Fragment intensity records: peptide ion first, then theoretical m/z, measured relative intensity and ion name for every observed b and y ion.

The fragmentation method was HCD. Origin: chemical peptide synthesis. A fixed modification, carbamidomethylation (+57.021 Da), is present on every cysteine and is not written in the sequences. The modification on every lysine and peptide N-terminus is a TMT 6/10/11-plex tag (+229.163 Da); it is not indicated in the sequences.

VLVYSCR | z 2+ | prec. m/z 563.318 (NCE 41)
1) peak 175.119 / 69 [y1]
2) peak 293.126 / 2 [y4²⁺]
3) peak 329.239 / 69 [b1]
4) peak 335.150 / 12 [y2]
5) peak 422.182 / 10 [y3]
6) peak 442.323 / 93 [b2]
7) peak 541.391 / 100 [b3]
8) peak 585.245 / 19 [y4]
9) peak 684.313 / 19 [y5]
10) peak 704.454 / 30 [b4]
11) peak 791.486 / 13 [b5]
12) peak 797.397 / 43 [y6]

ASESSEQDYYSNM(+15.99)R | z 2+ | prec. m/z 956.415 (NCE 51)
1) peak 175.119 / 90 [y1]
2) peak 301.207 / 100 [b1]
3) peak 388.239 / 69 [b2]
4) peak 517.282 / 93 [b3]
5) peak 604.314 / 64 [b4]
6) peak 691.346 / 43 [b5]
7) peak 820.389 / 36 [b6]
8) peak 948.447 / 12 [b7]
9) peak 1063.474 / 42 [b8]

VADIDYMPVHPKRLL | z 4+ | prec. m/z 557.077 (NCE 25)
1) peak 396.931 / 16 [y8³⁺]
2) peak 428.303 / 3 [y5²⁺]
3) peak 440.611 / 3 [y9³⁺]
4) peak 494.965 / 3 [y10³⁺]
5) peak 496.832 / 4 [y6²⁺]
6) peak 515.303 / 11 [b3]
7) peak 533.308 / 2 [y11³⁺]
8) peak 546.366 / 3 [y7²⁺]
9) peak 594.893 / 100 [y8²⁺]
10) peak 628.387 / 5 [b4]
11) peak 660.413 / 12 [y9²⁺]
12) peak 741.944 / 9 [y10²⁺]
13) peak 743.414 / 24 [b5]
14) peak 799.458 / 4 [y11²⁺]
15) peak 906.477 / 16 [b6]
16) peak 1037.517 / 3 [b7]

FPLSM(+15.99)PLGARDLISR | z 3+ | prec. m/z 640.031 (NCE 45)
1) peak 175.119 / 58 [y1]
2) peak 262.151 / 12 [y2]
3) peak 375.235 / 8 [y3]
4) peak 377.239 / 100 [b1]
5) peak 380.227 / 1 [y6²⁺]
6) peak 415.746 / 2 [y7²⁺]
7) peak 444.257 / 4 [y8²⁺]
8) peak 474.291 / 12 [b2]
9) peak 488.319 / 53 [y4]
10) peak 500.799 / 1 [y9²⁺]
11) peak 549.325 / 16 [y10²⁺]
12) peak 587.375 / 25 [b3]
13) peak 603.346 / 18 [y5]
14) peak 674.407 / 34 [b4]
15) peak 715.887 / 1 [b11²⁺]
16) peak 759.447 / 1 [y6]
17) peak 821.443 / 4 [b5]
18) peak 872.487 / 2 [b14²⁺]
19) peak 887.506 / 2 [y8]
20) peak 1000.590 / 1 [y9]
21) peak 1097.643 / 4 [y10]

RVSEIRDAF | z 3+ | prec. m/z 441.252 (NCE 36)
1) peak 166.086 / 100 [y1]
2) peak 193.639 / 40 [b1²⁺]
3) peak 237.123 / 7 [y2]
4) peak 243.174 / 7 [b2²⁺]
5) peak 286.690 / 10 [b3²⁺]
6) peak 351.211 / 93 [b4²⁺]
7) peak 407.753 / 40 [b5²⁺]
8) peak 485.803 / 10 [b6²⁺]
9) peak 508.251 / 30 [y4]
10) peak 621.336 / 87 [y5]
11) peak 701.414 / 17 [b4]
12) peak 750.378 / 30 [y6]
13) peak 814.498 / 7 [b5]
14) peak 837.410 / 47 [y7]
15) peak 936.479 / 27 [y8]

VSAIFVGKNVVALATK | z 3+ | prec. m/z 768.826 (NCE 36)
1) peak 329.239 / 32 [b1]
2) peak 376.276 / 100 [y1]
3) peak 416.271 / 13 [b2]
4) peak 477.323 / 26 [y2]
5) peak 487.308 / 26 [b3]
6) peak 548.361 / 32 [y3]
7) peak 600.392 / 29 [b4]
8) peak 630.908 / 21 [b8²⁺]
9) peak 661.445 / 29 [y4]
10) peak 687.929 / 47 [b9²⁺]
11) peak 701.463 / 5 [y9²⁺]
12) peak 729.974 / 26 [y10²⁺]
13) peak 732.482 / 45 [y5]
14) peak 737.463 / 55 [b10²⁺]
15) peak 747.460 / 32 [b5]
16) peak 779.508 / 13 [y11²⁺]
17) peak 786.997 / 47 [b11²⁺]
18) peak 822.516 / 39 [b12²⁺]
19) peak 831.550 / 42 [y6]
20) peak 846.529 / 18 [b6]
21) peak 853.042 / 24 [y12²⁺]
22) peak 879.058 / 24 [b13²⁺]
23) peak 903.550 / 5 [b7]
24) peak 909.584 / 13 [y13²⁺]
25) peak 914.577 / 21 [b14²⁺]
26) peak 930.619 / 11 [y7]
27) peak 945.103 / 8 [y14²⁺]
28) peak 965.101 / 8 [b15²⁺]
29) peak 988.619 / 42 [y15²⁺]
30) peak 1044.661 / 16 [y8]
31) peak 1401.919 / 3 [y9]
32) peak 1458.941 / 8 [y10]

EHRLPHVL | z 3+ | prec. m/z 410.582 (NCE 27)
1) peak 132.102 / 3 [y1]
2) peak 231.170 / 9 [y2]
3) peak 326.690 / 5 [b3²⁺]
4) peak 359.213 / 8 [b1]
5) peak 368.229 / 2 [y3]
6) peak 383.232 / 3 [b4²⁺]
7) peak 431.758 / 6 [b5²⁺]
8) peak 436.267 / 2 [y7²⁺]
9) peak 500.288 / 100 [b6²⁺]
10) peak 549.822 / 5 [b7²⁺]

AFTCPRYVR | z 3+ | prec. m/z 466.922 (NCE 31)
1) peak 175.119 / 87 [y1]
2) peak 274.187 / 8 [y2]
3) peak 301.207 / 24 [b1]
4) peak 345.706 / 18 [y5²⁺]
5) peak 425.721 / 5 [y6²⁺]
6) peak 437.251 / 37 [y3]
7) peak 448.276 / 63 [b2]
8) peak 476.245 / 6 [y7²⁺]
9) peak 481.758 / 44 [b6²⁺]
10) peak 549.323 / 100 [b3]
11) peak 549.779 / 42 [y8²⁺]
12) peak 563.289 / 39 [b7²⁺]
13) peak 612.823 / 61 [b8²⁺]
14) peak 690.405 / 5 [y5]
15) peak 709.354 / 31 [b4]
16) peak 850.435 / 2 [y6]

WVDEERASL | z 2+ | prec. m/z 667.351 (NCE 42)
1) peak 132.102 / 14 [y1]
2) peak 219.134 / 24 [y2]
3) peak 416.250 / 55 [b1]
4) peak 446.272 / 34 [y4]
5) peak 515.318 / 33 [b2]
6) peak 522.769 / 27 [b6²⁺]
7) peak 575.315 / 50 [y5]
8) peak 601.804 / 8 [b8²⁺]
9) peak 630.345 / 100 [b3]
10) peak 704.357 / 74 [y6]
11) peak 759.387 / 55 [b4]
12) peak 819.384 / 14 [y7]
13) peak 888.430 / 28 [b5]
14) peak 918.453 / 24 [y8]

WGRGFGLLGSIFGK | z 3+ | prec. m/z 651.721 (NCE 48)
1) peak 290.686 / 2 [y3²⁺]
2) peak 315.190 / 9 [b3²⁺]
3) peak 343.700 / 3 [b4²⁺]
4) peak 376.276 / 48 [y1]
5) peak 416.250 / 20 [b1]
6) peak 433.297 / 100 [y2]
7) peak 445.745 / 18 [b6²⁺]
8) peak 473.271 / 9 [b2]
9) peak 502.287 / 17 [b7²⁺]
10) peak 558.829 / 7 [b8²⁺]
11) peak 580.366 / 80 [y3]
12) peak 587.340 / 31 [b9²⁺]
13) peak 629.372 / 5 [b3]
14) peak 630.856 / 16 [b10²⁺]
15) peak 687.398 / 3 [b11²⁺]
16) peak 693.450 / 9 [y4]
17) peak 780.482 / 5 [y5]
18) peak 789.443 / 6 [b13²⁺]
19) peak 837.503 / 15 [y6]
20) peak 890.483 / 9 [b6]
21) peak 950.587 / 3 [y7]
22) peak 1003.568 / 6 [b7]
23) peak 1173.673 / 3 [b9]
24) peak 1260.705 / 4 [b10]

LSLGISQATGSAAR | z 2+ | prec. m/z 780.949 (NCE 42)
1) peak 175.119 / 95 [y1]
2) peak 246.156 / 12 [y2]
3) peak 317.193 / 11 [y3]
4) peak 343.254 / 85 [b1]
5) peak 404.225 / 7 [y4]
6) peak 430.286 / 93 [b2]
7) peak 461.247 / 19 [y5]
8) peak 543.370 / 31 [b3]
9) peak 562.294 / 15 [y6]
10) peak 600.392 / 100 [b4]
11) peak 633.331 / 17 [y7]
12) peak 713.476 / 57 [b5]
13) peak 761.390 / 12 [y8]
14) peak 800.508 / 26 [b6]
15) peak 848.422 / 27 [y9]
16) peak 928.567 / 19 [b7]
17) peak 961.506 / 8 [y10]
18) peak 999.604 / 8 [b8]
19) peak 1018.528 / 37 [y11]
20) peak 1131.612 / 18 [y12]
21) peak 1157.673 / 3 [b10]
22) peak 1218.644 / 42 [y13]
23) peak 1244.705 / 3 [b11]

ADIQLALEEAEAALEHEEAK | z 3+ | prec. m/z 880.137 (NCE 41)
1) peak 301.207 / 9 [b1]
2) peak 376.276 / 35 [y1]
3) peak 416.234 / 61 [b2]
4) peak 447.313 / 48 [y2]
5) peak 486.253 / 3 [y6²⁺]
6) peak 529.318 / 32 [b3]
7) peak 576.355 / 52 [y3]
8) peak 578.314 / 2 [y8²⁺]
9) peak 613.833 / 2 [y9²⁺]
10) peak 657.377 / 100 [b4]
11) peak 705.398 / 58 [y4]
12) peak 770.461 / 58 [b5]
13) peak 841.498 / 94 [b6]
14) peak 954.582 / 31 [b7]
15) peak 971.500 / 16 [y6]
16) peak 1083.625 / 17 [b8]
17) peak 1155.621 / 6 [y8]
18) peak 1212.667 / 10 [b9]
19) peak 1226.658 / 4 [y9]
20) peak 1283.704 / 4 [b10]
21) peak 1355.700 / 2 [y10]
22) peak 1412.747 / 4 [b11]
23) peak 1426.738 / 2 [y11]
24) peak 1483.784 / 2 [b12]
25) peak 1554.821 / 2 [b13]
26) peak 1555.780 / 2 [y12]

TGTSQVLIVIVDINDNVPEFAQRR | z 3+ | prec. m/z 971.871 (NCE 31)
1) peak 175.119 / 12 [y1]
2) peak 331.220 / 8 [y2]
3) peak 339.196 / 12 [y5²⁺]
4) peak 388.239 / 4 [b2]
5) peak 452.243 / 17 [y7²⁺]
6) peak 459.279 / 4 [y3]
7) peak 489.287 / 4 [b3]
8) peak 501.778 / 6 [y8²⁺]
9) peak 558.799 / 100 [y9²⁺]
10) peak 576.319 / 2 [b4]
11) peak 616.313 / 6 [y10²⁺]
12) peak 677.384 / 4 [y5]
13) peak 704.378 / 10 [b5]
14) peak 729.876 / 76 [y12²⁺]
15) peak 803.446 / 14 [b6]
16) peak 903.480 / 8 [y7]
17) peak 916.530 / 17 [b7]
18) peak 943.000 / 3 [y16²⁺]
19) peak 1029.614 / 19 [b8]
20) peak 1056.084 / 6 [y18²⁺]
21) peak 1105.618 / 3 [y19²⁺]
22) peak 1116.591 / 6 [y9]
23) peak 1128.683 / 18 [b9]
24) peak 1213.164 / 7 [y21²⁺]
25) peak 1241.767 / 9 [b10]
26) peak 1263.687 / 4 [y22²⁺]
27) peak 1292.197 / 10 [y23²⁺]
28) peak 1340.835 / 5 [b11]
29) peak 1370.248 / 9 [b23²⁺]
30) peak 1455.862 / 17 [b12]
31) peak 1798.016 / 8 [b15]

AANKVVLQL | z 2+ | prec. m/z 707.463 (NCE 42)
1) peak 132.102 / 3 [y1]
2) peak 260.160 / 4 [y2]
3) peak 301.207 / 25 [b1]
4) peak 372.244 / 14 [b2]
5) peak 373.245 / 2 [y3]
6) peak 422.276 / 64 [b4²⁺]
7) peak 471.810 / 100 [b5²⁺]
8) peak 472.313 / 29 [y4]
9) peak 486.287 / 15 [b3]
10) peak 521.345 / 78 [b6²⁺]
11) peak 521.845 / 26 [y7²⁺]
12) peak 571.381 / 2 [y5]
13) peak 577.887 / 28 [b7²⁺]
14) peak 641.916 / 8 [b8²⁺]
15) peak 843.545 / 8 [b4]
16) peak 928.639 / 1 [y6]
17) peak 942.614 / 8 [b5]
18) peak 1041.682 / 4 [b6]
19) peak 1042.682 / 2 [y7]
20) peak 1113.719 / 2 [y8]
21) peak 1154.766 / 1 [b7]